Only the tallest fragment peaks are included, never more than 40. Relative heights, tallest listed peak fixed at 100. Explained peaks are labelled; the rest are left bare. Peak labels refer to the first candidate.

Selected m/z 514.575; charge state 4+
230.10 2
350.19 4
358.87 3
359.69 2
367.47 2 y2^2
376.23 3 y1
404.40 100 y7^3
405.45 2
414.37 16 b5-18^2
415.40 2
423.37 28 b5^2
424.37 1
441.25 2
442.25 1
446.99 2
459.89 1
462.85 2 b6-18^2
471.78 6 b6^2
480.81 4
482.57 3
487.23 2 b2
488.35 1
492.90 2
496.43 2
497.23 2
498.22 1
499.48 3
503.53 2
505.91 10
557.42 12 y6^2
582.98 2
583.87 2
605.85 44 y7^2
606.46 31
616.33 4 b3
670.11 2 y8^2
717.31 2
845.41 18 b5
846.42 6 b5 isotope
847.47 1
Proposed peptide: K[+229.1629]EETQPPVALK[+229.1629]K[+229.1629]
Match probability: 90%
Lower-ranked matches: [+229.1629]-KEETQPPVALK[+229.1629]K[+229.1629] - 5%
The fragments leave the site open.
Cleavages seen: 7 of 11 | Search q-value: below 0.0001 | From protein: SERPINE1 mRNA-binding protein 1 (SERBP1, Q8NC51) | Residues the ladder does not order: K1-E2, P7-L10

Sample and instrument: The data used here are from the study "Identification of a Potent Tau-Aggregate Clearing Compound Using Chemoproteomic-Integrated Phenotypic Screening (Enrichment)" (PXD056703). Biological source: Homo sapiens. Live SH-SY5Y cells treated with probe (5 µM) ± competitor (25 µM) 30 min; lysis, CuAAC click to biotin-azide, MeOH/CHCl3 precipitation, reduction/alkylation, streptavidin enrichment, on-bead trypsin digestion, TMT labelling, fractionation; Orbitrap Fusion Lumos. Sample details: strain: SH-SY5Y; material: cell lysate; extract: streptavidin enrichment of probe-labelled proteins. Protease: trypsin. Fragment spectra were generated by CID and measured on Orbitrap Fusion Lumos. Fragment m/z values are accurate only to about 0.5.